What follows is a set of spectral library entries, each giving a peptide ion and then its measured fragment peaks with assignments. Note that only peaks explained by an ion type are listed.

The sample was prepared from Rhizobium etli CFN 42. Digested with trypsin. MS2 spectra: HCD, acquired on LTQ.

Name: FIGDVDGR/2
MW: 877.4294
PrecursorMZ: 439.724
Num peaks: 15
120.081 46 immonium F
158.093 3 y1-NH3
175.120 9 y1
215.115 2 y2-NH3
232.141 35 y2
233.166 63 a2
261.161 7 b2
286.141 1 internal IGD
330.143 2 y3-NH3
347.169 3 y3
446.238 20 y4
561.265 4 y5
601.257 2 y6-NH3
618.287 100 y6
731.372 12 y7
How sure: 99%